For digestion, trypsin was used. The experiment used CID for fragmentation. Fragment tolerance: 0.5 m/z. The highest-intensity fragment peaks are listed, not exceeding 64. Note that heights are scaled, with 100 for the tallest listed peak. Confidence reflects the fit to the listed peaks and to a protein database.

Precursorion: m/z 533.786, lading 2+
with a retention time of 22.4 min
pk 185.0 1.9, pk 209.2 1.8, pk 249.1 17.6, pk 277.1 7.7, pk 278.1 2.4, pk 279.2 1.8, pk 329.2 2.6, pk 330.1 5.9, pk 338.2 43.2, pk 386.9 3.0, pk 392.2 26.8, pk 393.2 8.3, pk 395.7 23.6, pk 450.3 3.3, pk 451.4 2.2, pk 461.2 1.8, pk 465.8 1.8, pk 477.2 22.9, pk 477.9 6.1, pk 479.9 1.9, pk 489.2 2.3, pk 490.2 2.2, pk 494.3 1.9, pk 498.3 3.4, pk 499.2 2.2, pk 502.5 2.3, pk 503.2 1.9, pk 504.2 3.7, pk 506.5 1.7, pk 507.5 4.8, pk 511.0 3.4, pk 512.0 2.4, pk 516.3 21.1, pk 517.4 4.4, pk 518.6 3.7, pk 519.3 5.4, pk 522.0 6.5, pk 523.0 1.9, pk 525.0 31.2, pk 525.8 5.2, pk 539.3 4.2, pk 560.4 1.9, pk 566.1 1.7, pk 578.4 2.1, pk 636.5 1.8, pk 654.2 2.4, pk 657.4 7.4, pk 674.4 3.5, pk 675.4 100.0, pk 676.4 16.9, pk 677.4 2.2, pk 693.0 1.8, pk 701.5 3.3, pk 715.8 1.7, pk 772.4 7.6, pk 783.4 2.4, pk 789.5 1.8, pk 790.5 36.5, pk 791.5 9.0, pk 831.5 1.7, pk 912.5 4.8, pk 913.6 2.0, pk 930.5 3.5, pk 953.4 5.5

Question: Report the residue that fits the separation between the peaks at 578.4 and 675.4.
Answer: Here the gap is 97.0, a match for proline (P) with its residue mass of 97.1.

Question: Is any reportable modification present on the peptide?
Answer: Yes. Modification list: a heavy SILAC label on R6 and a heavy SILAC label on K8.

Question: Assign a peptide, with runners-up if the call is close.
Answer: IYDPQR[+10.0083]EK[+8.0142]
Posterior probability: 99%
Close rivals: none close

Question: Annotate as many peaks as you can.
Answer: a(2) (249.1), b(2) (277.1), y(5)²⁺ (338.2), b(3) (392.2), b(3)+i (393.2), y(6)²⁺ (395.7), y(3) (450.3), y(7)²⁺ (477.2), b(4) (489.2), precursor-H2O²⁺ (525.0), y(4) (578.4), y(5)-H2O (657.4), y(5) (675.4), y(5)+i (676.4), y(6)-H2O (772.4), b(6) (783.4), y(6) (790.5), y(6)+i (791.5), b(7) (912.5), b(7)+i (913.6), y(7) (953.4)

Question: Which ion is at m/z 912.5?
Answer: Identity of m/z 912.5: b(7) - the first 7 residues (IYDPQRE), charge 1+.

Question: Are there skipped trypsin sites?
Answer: No missed cleavages.

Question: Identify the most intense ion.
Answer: You are looking at y(5) at m/z 675.4, which corresponds to the last 5 residues (PQREK), charge 1+.